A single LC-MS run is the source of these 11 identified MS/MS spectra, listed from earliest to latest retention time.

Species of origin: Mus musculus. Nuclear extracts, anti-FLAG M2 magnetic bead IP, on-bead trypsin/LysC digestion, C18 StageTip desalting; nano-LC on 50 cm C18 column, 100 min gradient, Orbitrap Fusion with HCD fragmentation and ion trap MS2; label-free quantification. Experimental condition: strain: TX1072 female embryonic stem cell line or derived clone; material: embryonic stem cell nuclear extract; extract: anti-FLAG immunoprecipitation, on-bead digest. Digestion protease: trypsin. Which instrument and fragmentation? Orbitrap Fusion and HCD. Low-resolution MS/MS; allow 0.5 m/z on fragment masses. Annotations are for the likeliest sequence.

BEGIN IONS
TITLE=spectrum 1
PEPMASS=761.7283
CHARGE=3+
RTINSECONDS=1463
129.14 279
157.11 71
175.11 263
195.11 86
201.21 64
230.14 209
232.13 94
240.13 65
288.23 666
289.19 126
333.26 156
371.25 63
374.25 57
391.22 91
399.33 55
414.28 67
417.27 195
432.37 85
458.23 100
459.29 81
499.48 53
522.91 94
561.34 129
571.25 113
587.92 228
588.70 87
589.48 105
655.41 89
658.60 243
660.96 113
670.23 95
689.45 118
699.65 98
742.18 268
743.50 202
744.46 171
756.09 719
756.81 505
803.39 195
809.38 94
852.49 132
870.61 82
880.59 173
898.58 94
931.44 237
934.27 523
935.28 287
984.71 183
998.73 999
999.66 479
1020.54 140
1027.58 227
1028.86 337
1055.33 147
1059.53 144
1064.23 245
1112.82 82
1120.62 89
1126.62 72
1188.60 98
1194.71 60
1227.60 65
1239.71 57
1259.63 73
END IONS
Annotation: a1 129.14; y1-H2O 157.11; y1 175.11; y2 288.23; y3-H2O 399.33; b3 414.28; y3 417.27; y9^2 522.91; b5 655.41; y12^2 658.60; parent-H2O^3 756.09; b17^2 934.27; b18^2 998.73; y9-NH3 1027.58; b19^2 or y19-H2O^2 1055.33; y19^2 1064.23; b10 1126.62; b11 1239.71
Match: RQEQLSPEGTLPASRTDEIR (prob. 99%)
Monoisotopic mass: 2282.1615 Da
Precursor neutral mass: 2282.163 Da

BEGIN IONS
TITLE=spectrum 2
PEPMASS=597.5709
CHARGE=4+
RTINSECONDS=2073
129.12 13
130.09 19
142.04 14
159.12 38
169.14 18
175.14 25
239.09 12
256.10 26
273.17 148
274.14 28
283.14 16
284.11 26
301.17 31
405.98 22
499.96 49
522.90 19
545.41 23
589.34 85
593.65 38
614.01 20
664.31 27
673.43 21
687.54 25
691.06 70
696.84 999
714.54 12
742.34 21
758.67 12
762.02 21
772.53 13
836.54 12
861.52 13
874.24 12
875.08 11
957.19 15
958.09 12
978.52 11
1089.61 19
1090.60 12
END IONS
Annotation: immonium W 159.12; y1 175.14; a2 or y4^2 273.17; b2-NH3 284.11; b2 301.17; y6^2 405.98; y8^2 499.96; y4 545.41; y10^2 614.01; y16^3 664.31; y5 673.43; y11^2 687.54; y17^3 696.84
Match: NWPSRPYLFLDSTHKELKR (prob. 99%)
Monoisotopic mass: 2386.2546 Da
From protein: Unconventional myosin-Ib (Myo1b, P46735)
Species: Mus musculus
Precursor neutral mass: 2386.254 Da

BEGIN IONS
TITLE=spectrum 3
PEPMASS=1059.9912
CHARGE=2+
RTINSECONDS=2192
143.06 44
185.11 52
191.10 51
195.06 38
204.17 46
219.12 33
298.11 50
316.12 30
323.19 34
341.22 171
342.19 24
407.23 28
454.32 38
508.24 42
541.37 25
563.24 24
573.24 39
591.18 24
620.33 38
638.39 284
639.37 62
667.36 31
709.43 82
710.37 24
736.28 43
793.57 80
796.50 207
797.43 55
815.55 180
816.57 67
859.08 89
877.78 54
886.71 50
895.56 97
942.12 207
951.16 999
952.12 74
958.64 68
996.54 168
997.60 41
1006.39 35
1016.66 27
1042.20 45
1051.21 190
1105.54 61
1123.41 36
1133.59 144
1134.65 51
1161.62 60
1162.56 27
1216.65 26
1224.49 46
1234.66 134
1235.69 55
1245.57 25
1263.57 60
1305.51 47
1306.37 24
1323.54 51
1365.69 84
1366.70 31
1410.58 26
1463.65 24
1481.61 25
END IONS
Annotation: a2 191.10; y2 204.17; b2 219.12; b3-H2O 298.11; b3 316.12; y3-H2O 323.19; y3 341.22; y4 454.32; y5 541.37; a6 563.24; b6-H2O 573.24; b6 591.18; y6-H2O 620.33; y6 638.39; y6 M+1 639.37; y7 709.43; y7 M+1 710.37; b7-H2O 736.28; y15^2 793.57; y8 796.50; y8 M+1 797.43; y16^2 859.08; y9 895.56; y18-H2O^2 942.12; y18^2 951.16; y10 996.54; y10 M+1 997.60; y19^2 1016.66; parent-H2O^2 1051.21; b10-H2O 1105.54; b10 1123.41; y11 1133.59; y11 M+1 1134.65; y12-H2O 1216.65; b11 1224.49; y12 1234.66; y12 M+1 1235.69; b12-H2O 1305.51; b12-H2O M+1 1306.37; b12 1323.54; y13 1365.69; y13 M+1 1366.70; b13 1410.58; b14-H2O 1463.65; b14 1481.61
Match: SMPSMGYMTHTVSAPSLHGK (prob. 99%)
Monoisotopic mass: 2117.9697 Da
From protein: Pleckstrin homology domain-containing family A member 7 (Plekha7, Q3UIL6)
Species: Mus musculus
Precursor neutral mass: 2117.968 Da

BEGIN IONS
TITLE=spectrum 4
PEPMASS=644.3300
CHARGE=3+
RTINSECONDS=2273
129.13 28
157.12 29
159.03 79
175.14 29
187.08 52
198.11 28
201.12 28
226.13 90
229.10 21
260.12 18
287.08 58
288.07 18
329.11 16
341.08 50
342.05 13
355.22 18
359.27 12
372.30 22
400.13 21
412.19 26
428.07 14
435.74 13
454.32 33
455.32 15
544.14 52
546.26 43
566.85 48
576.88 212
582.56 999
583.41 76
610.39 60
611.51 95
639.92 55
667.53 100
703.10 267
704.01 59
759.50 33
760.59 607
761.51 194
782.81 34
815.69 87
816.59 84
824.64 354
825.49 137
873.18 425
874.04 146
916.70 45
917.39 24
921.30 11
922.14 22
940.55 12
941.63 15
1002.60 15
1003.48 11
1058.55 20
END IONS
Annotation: y1-H2O 157.12; a2 159.03; y1 175.14; b2 187.08; b4 412.19; y10^2 566.85; y16^3 582.56; y11^2 610.39; y17^3 611.51; y12^2 667.53; y13^2 703.10; y14^2 760.59; y15-H2O^2 815.69; y15^2 824.64; y16^2 873.18; y17^2 916.70
Match: VSPQDANSLMANGTLTRR (prob. 99%)
Monoisotopic mass: 1929.9691 Da
Precursor neutral mass: 1929.968 Da

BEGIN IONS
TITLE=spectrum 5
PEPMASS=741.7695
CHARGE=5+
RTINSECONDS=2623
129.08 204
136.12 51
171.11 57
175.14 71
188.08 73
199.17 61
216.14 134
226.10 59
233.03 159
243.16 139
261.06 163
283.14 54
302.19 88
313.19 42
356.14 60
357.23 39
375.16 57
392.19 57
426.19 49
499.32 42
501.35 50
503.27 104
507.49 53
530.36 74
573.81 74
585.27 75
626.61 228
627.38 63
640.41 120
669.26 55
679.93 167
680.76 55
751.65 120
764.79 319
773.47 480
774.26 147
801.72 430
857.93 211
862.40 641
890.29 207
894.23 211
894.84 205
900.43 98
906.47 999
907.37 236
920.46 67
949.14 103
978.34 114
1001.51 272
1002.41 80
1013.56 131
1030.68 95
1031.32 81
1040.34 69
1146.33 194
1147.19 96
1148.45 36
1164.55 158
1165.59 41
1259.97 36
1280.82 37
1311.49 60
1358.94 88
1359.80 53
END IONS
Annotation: y1 175.14; a2 233.03; b2 261.06; b3 375.16; y4 or b4 503.27; y8^2 507.49; y10^2 626.61; y5 640.41; y19^3 764.79; b17-H2O^2 862.40; y24^3 906.47; y25^3 949.14; y8 1013.56; y28^3 1030.68; y19^2 1146.33; y22^2 1259.97; y24^2 1358.94
Match: MENQLSASKPTGGLPETAREQLDTHMELHSQLR (prob. 99%)
Monoisotopic mass: 3703.8046 Da
From protein: Microtubule-actin cross-linking factor 1, isoforms 6/7 (Macf1, Q69ZZ9)
Species: Mus musculus
Precursor neutral mass: 3703.811 Da

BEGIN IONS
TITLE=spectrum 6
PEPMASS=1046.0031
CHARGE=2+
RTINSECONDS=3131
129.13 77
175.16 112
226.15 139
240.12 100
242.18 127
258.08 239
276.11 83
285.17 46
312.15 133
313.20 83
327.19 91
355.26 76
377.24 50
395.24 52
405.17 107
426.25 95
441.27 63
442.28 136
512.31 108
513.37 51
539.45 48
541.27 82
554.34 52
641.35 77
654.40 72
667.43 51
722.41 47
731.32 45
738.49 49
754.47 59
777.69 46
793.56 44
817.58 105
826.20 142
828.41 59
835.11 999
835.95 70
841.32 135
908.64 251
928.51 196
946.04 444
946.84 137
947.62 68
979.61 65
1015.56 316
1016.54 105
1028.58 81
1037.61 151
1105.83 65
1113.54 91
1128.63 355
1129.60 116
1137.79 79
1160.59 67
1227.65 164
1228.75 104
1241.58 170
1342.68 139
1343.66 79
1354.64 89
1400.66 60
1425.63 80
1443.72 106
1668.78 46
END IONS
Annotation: y1 or b2 175.16; b3-H2O 258.08; b3 276.11; y2 312.15; a4 395.24; b4-H2O 405.17; y3 441.27; y4 512.31; y5 641.35; y13^2 722.41; b7-H2O 731.32; y6 754.47; y15-H2O^2 826.20; y15^2 835.11; y7 841.32; y16^2 908.64; y8 928.51; y9 1015.56; y9 M+1 1016.54; y10 1128.63; y10 M+1 1129.60; y11 1227.65; y11 M+1 1228.75; y12 1342.68; y12 M+1 1343.66; y13 1443.72; y15 1668.78
Match: SSTFPQTDVLSSSLEAEHR (prob. 99%)
Monoisotopic mass: 2089.9916 Da
From protein: Vasculin (Gpbp1, Q6NXH3)
Species: Mus musculus
Precursor neutral mass: 2089.992 Da

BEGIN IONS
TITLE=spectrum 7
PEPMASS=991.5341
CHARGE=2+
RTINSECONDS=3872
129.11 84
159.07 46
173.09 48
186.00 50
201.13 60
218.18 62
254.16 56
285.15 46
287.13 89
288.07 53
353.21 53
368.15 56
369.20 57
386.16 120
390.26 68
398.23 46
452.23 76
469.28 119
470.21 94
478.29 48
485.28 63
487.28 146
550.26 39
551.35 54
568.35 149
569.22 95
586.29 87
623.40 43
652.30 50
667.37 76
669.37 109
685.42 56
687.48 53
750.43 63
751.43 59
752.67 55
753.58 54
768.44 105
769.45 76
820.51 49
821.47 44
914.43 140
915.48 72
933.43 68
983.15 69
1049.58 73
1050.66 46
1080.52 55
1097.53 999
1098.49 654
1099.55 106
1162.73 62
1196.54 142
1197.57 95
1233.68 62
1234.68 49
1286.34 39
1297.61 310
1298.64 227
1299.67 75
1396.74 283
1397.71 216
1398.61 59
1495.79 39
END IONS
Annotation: y1-H2O 129.11; y2-NH3 201.13; y2 218.18; b3-H2O 368.15; b3-NH3 369.20; b3 386.16; y4 478.29; b8 933.43; y9 1049.58; y9 M+1 1050.66; y11 1233.68; y11 M+1 1234.68
Match: KEQFSEALQTTQIFLAK (prob. 90%)
Monoisotopic mass: 1981.0520 Da
From protein: Dystonin (Dst, Q91ZU6)
Species: Mus musculus
Precursor neutral mass: 1981.054 Da

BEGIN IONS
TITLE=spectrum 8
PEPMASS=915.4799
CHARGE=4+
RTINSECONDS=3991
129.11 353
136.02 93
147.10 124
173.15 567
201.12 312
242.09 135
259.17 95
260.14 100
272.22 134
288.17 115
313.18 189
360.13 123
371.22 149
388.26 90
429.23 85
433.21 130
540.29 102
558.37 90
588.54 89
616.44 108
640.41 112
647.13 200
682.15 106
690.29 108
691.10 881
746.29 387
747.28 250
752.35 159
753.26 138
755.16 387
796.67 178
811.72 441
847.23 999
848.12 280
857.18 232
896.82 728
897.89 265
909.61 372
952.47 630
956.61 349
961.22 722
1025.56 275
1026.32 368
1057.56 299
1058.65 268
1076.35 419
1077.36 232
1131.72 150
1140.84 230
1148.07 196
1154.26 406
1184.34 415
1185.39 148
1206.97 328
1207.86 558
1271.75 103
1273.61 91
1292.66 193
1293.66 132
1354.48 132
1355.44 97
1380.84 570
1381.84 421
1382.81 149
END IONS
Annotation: y1-H2O 129.11; immonium Y 136.02; y1 147.10; a2 173.15; b2 201.12; y2-H2O 242.09; y2 or a3 260.14; b3 288.17; b6^2 313.18; y3-NH3 371.22; y3 388.26; b4-H2O 433.21; y5 616.44; b13^2 647.13; b14^2 690.29; y12^2 691.10; y13^2 or b15^2 755.16; y14^2 811.72; y15^2 847.23; y16^2 896.82; b9 952.47; y8 956.61; y17^2 961.22; y18^2 1025.56; y9 1057.56; y19^2 or b21^2 1076.35; y20^2 1140.84; y21^2 1184.34; b13 1292.66; b13 M+1 1293.66; y25^2 1354.48; y12 1380.84; y12 M+1 1381.84
Match: SISYSSQKAPSGVSETEEVALQPLLTPKDEVQLK (prob. 99%)
Monoisotopic mass: 3657.8989 Da
From protein: Palmitoyltransferase ZDHHC5 (Zdhhc5, Q8VDZ4)
Species: Mus musculus
Precursor neutral mass: 3657.890 Da

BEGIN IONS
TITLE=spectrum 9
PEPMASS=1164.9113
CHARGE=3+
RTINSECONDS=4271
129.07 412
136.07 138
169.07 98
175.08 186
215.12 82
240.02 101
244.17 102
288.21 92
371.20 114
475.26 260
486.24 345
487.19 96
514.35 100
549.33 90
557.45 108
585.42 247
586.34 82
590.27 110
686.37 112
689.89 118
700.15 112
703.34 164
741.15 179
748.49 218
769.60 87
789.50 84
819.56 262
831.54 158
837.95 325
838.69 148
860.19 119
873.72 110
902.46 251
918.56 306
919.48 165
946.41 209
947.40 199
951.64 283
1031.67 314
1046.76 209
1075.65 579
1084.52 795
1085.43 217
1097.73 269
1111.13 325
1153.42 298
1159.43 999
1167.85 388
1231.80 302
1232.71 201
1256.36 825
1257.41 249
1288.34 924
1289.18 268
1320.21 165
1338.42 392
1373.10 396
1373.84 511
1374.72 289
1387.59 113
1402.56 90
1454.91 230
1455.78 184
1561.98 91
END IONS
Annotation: immonium Y 136.07; y1 175.08; a2 215.12; b3 371.20; y4 475.26; b4 486.24; b4 M+1 487.19; a5 557.45; b5 585.42; b5 M+1 586.34; y5 590.27; y6-NH3 686.37; y6 703.34; y19^3 741.15; b6 748.49; b7 819.56; y7 831.54; y8 902.46; b8 918.56; b8 M+1 919.48; y16^2 946.41; y9 or b9 1031.67; y18^2 1046.76; y28^3 1084.52; y19^2 1111.13; y20^2 1167.85; y21^2 or b21^2 1231.80; y22^2 1288.34; y24^2 1373.10; y25^2 or b13-H2O 1454.91; y27^2 1561.98
Match: LEKDVYAVLQLEAEEKEMQQSEAQIDTAQR (prob. 99%)
Monoisotopic mass: 3491.7090 Da
From protein: Probable ATP-dependent RNA helicase DDX27 (Ddx27, Q921N6)
Species: Mus musculus
Precursor neutral mass: 3491.712 Da

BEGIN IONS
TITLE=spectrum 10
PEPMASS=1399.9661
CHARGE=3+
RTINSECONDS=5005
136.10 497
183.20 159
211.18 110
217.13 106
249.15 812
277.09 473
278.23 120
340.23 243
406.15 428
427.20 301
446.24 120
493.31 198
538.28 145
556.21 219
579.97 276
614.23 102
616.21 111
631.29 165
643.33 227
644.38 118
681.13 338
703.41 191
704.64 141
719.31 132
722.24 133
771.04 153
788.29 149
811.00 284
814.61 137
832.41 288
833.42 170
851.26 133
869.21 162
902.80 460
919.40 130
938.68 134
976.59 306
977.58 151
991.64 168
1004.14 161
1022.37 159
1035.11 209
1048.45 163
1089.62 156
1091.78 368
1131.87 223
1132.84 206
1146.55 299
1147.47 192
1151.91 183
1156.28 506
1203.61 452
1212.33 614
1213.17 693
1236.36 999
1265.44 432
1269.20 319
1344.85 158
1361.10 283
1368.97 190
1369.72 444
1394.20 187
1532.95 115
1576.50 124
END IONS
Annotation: immonium Y 136.10; a2 249.15; b2 277.09; b3 406.15; b4 493.31; y9^2 579.97; y11^2 681.13; b6 703.41; y19^3 771.04; y13^2 811.00; b7 832.41; b7 M+1 833.42; b8 919.40; y16^2 976.59; b9 1048.45; y18^2 1091.78; y19^2 1156.28; y31^3 or y20-H2O^2 1203.61; y20^2 1212.33; y32^3 1236.36; y21^2 1269.20; y23^2 1368.97; parent-H2O^3 1394.20
Match: YIESPLESESPNDSLILEDDSEDFISDNREENQNVR (prob. 90%)
Monoisotopic mass: 4196.8782 Da
From protein: M-phase phosphoprotein 8 (Mphosph8, Q3TYA6)
Species: Mus musculus
Precursor neutral mass: 4196.876 Da

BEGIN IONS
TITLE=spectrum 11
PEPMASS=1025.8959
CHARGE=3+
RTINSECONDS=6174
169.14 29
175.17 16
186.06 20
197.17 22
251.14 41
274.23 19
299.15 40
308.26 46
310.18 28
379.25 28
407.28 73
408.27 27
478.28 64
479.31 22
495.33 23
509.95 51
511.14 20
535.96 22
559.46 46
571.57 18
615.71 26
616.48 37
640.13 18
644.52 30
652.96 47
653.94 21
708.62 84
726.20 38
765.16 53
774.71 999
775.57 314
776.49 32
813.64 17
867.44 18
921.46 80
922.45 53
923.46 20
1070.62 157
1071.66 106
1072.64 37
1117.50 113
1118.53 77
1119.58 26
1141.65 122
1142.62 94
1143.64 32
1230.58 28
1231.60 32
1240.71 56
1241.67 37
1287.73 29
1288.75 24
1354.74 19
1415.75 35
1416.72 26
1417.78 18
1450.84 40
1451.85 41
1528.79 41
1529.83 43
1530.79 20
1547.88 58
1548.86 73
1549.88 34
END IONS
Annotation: y1 175.17; b2 251.14; y2 274.23; b10^2 509.95; y9^2 535.96; b11^2 559.46; b13^2 644.52; b14^2 708.62; b15^2 765.16; y14^2 774.71; b9 921.46; b9 M+1 922.45; y9 1070.62; y9 M+1 1071.66; b11 1117.50; b11 M+1 1118.53; y10 1141.65; y10 M+1 1142.62; b12 1230.58; y11 1240.71; y11 M+1 1241.67; b13 1287.73; b13 M+1 1288.75; b14 1415.75; b14 M+1 1416.72; y13 1450.84; b15 1528.79; y14-H2O 1529.83; y14-H2O M+1 1530.79; y14 1547.88
Match: LHPAVQDGCPVLGQLPPLVAPSLLEQEVR (prob. 99%)
Monoisotopic mass: 3074.6587 Da
From protein: MISP family member 3 (Misp3, A0A087WQ89)
Species: Mus musculus
Precursor neutral mass: 3074.666 Da